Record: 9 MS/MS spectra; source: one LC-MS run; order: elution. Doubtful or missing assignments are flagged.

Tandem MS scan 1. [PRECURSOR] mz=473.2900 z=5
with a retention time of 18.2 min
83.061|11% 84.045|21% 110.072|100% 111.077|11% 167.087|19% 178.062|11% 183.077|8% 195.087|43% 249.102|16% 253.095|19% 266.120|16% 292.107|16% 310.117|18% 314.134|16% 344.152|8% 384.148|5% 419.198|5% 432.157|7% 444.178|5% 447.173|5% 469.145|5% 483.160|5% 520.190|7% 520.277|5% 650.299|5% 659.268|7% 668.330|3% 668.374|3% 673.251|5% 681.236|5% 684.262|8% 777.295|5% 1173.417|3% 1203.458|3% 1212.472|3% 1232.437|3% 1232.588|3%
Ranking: no reliable match

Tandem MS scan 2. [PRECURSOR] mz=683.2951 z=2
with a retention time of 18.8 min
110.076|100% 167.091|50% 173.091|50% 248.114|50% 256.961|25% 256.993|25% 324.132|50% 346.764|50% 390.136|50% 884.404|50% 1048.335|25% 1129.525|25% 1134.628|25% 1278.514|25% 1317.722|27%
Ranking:
  (-17.03)-QDPSAPSC(+57.02)DHLR (confidence 0.60)
What each peak is:
324.132 → b(3)
884.404 → y(7)

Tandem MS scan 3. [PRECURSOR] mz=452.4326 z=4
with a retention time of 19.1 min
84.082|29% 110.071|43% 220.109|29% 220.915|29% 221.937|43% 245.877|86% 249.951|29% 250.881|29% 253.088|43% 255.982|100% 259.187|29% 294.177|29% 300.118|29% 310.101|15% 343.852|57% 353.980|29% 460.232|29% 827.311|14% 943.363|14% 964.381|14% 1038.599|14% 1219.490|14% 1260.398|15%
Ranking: unidentified

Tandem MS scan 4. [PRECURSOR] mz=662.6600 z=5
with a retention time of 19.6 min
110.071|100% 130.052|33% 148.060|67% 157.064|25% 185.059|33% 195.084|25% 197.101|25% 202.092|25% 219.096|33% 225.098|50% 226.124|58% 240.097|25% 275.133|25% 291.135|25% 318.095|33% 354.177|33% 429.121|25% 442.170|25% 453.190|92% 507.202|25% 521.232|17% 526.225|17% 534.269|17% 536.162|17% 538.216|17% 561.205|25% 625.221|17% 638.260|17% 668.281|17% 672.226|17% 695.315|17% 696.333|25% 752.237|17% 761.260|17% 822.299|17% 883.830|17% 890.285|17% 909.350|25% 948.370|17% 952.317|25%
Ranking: not identified

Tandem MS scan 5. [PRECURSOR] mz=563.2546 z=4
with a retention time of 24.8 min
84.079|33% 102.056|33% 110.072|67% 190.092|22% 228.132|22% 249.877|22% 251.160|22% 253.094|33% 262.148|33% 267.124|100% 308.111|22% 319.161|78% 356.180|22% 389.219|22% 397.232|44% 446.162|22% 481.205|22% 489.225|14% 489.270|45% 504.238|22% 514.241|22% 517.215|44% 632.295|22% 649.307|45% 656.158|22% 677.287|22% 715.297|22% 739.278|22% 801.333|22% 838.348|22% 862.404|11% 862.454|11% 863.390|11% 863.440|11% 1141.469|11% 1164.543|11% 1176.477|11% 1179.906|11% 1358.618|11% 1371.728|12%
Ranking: not identified

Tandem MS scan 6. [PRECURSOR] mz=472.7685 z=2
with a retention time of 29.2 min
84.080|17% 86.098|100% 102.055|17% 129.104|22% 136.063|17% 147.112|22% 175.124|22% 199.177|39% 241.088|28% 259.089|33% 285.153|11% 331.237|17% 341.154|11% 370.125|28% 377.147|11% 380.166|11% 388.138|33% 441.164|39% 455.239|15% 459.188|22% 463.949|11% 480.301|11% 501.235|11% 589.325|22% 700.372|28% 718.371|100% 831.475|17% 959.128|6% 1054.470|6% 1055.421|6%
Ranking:
  LIEEEALK (confidence 0.95)
Modified residues: none
Precursor mass error: -0.2 ppm
Explained intensity: 52%
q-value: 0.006
What each peak is:
84.080 → immonium K-NH3
86.098 → immonium L/I
102.055 → immonium E
129.104 → y(1)-H2O
147.112 → y(1)
331.237 → y(3)
370.125 → internal-EEE-H2O
388.138 → internal-EEE
589.325 → y(5)
718.371 → y(6)

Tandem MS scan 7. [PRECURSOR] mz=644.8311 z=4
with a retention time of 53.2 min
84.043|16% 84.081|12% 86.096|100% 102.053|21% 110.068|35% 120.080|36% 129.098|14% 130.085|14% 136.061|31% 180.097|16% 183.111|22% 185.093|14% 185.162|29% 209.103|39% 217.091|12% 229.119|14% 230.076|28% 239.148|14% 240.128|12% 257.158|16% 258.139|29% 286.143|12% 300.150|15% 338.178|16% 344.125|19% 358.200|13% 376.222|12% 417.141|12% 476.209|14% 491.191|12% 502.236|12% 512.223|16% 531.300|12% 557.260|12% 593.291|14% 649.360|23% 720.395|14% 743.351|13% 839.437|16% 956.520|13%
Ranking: unknown

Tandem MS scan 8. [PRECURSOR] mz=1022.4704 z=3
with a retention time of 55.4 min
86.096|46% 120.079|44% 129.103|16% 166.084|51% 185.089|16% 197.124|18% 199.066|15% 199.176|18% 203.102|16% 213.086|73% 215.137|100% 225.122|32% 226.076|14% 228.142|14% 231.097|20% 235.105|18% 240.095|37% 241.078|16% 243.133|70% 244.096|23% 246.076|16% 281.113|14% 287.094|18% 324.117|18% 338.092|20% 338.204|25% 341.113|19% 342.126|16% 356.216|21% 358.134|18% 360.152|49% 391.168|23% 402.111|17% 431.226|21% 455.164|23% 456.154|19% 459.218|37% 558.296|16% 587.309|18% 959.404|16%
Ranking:
  ELLLNNQDAKPDFVVDGNDAEETEQDF (confidence 0.60)
What each peak is:
86.096 → immonium L/I
120.079 → immonium F
166.084 → y(1)
215.137 → a(2)
225.122 → b(2)-H2O
243.133 → b(2)
281.113 → y(2)
287.094 → internal-DGN
338.204 → b(3)-H2O
356.216 → b(3)
358.134 → internal-NQD
360.152 → internal-PDF
391.168 → y(3)-H2O
459.218 → internal-PDFV
558.296 → internal-PDFVV

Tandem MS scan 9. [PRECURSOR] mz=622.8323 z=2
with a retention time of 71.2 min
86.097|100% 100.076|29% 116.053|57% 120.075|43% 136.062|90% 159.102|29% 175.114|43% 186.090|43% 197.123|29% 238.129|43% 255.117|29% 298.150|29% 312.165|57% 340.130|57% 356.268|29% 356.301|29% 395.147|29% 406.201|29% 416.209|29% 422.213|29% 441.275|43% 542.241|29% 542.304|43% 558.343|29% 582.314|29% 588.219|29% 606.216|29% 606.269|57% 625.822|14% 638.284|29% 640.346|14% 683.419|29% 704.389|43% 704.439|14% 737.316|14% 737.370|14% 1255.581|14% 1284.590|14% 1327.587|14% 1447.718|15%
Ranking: none found

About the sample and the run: Phosphoproteomic-style LC-MS/MS runs of what is probably Klebsiella pneumoniae, with peptides enriched by hydroxy acid-modified metal oxide chromatography (HAMMOC). Runs include enriched samples, a precipitate fraction and a magA-labelled sample set, each in duplicate. Peptides were produced with trypsin as the protease.